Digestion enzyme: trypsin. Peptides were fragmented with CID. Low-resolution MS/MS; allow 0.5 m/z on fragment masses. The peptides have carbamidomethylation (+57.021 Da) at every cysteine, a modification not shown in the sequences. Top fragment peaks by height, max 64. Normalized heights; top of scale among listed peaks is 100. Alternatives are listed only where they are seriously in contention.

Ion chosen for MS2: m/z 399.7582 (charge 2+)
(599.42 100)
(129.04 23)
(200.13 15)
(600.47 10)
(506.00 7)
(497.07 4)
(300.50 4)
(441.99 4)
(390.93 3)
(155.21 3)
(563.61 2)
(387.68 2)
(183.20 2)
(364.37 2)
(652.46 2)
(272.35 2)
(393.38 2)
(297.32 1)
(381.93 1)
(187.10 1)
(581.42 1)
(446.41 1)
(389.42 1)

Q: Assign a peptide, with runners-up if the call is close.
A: AKPLLEK
Estimated confidence: confident, 99%

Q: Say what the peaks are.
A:
129.04  y1-H2O
183.20  b2-NH3
200.13  b2
300.50  y5²⁺
364.37  y6²⁺
390.93  parent-H2O²⁺
599.42  y5
600.47  y5 M+1
652.46  b6

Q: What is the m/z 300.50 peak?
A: m/z 300.50 = y5²⁺; the last 5 residues (PLLEK), charge 2+.

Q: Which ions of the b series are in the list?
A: b2 and b6.

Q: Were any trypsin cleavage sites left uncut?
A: No, none.

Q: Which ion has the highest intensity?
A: The ion y5 accounts for m/z 599.42: the last 5 residues (PLLEK), charge 1+.